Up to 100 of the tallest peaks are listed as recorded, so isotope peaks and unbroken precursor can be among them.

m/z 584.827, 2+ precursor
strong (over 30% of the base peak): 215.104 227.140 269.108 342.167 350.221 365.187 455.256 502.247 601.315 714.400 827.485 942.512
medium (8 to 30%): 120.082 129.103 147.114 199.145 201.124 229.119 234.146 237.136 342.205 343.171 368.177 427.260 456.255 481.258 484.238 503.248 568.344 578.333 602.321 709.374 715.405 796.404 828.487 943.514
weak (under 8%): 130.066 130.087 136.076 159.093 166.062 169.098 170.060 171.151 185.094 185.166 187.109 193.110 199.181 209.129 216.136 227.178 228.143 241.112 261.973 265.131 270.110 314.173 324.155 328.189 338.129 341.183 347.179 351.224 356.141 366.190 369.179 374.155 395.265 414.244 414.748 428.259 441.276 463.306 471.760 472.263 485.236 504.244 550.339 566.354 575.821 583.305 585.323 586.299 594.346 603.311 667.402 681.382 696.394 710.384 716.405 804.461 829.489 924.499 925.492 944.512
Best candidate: (+27.99)-VVDLIVHMSK
Estimated confidence: 85%
Runners-up: none of these, probability 15%
Modified residues: formylation on the N-terminus | Matched intensity: 87% | Backbone bonds with an ion: 8 of 9 | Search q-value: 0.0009
Assignments:
342.167	b3
227.140	b2
601.315	y5
502.247	y4
714.400	y6
942.512	y8
365.187	y3
215.104	int VD
455.256	b4
827.485	y7
269.108	int HM
350.221	int IVH
943.514	y8 13C
715.405	y6 13C
368.177	int VHM
234.146	y2
199.145	a2
201.124	int DL-CO
237.136	int VH
602.321	y5 13C
147.114	y1
427.260	a4
343.171	b3 13C
503.248	y4 13C
129.103	y1-H2O
828.487	y7 13C
481.258	int IVHM
229.119	int DL
484.238	y4-H2O
456.255	b4 13C
342.205	int DLI
463.306	int LIVH
228.143	b2 13C
471.760	y8(2+)
130.087	y1-NH3
199.181	int LI-CO
924.499	y8-H2O
356.141	int HMS
804.461	b7
414.244	y7(2+)
944.512	y8 13C2
351.224	int IVH 13C
696.394	y6-H2O
227.178	int LI
328.189	int VDL
667.402	b6
241.112	int HM-CO
472.263	y8(2+) 13C
324.155	b3-H2O
716.405	y6 13C2
829.489	y7 13C2
216.136	y2-H2O
314.173	a3
428.259	a4 13C
209.129	b2-H2O
414.748	y7(2+) 13C
441.276	int VDLI
338.129	int HMS-H2O
270.110	int HM 13C
369.179	int VHM 13C
187.109	int VD-CO
575.821	parent-H2O(2+)
366.190	y3 13C
347.179	y3-H2O

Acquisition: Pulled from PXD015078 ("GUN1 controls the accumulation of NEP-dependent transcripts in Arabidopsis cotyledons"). The biological source of the sample is Arabidopsis thaliana. Sample conditions: strain: Col-0; genotype: wild type; material: seedlings (cotyledons); treatment: lincomycin; time: 6 days after sowing; extract: soluble protein fraction. Proteins were cut into peptides with trypsin. Instrument | Q Exactive.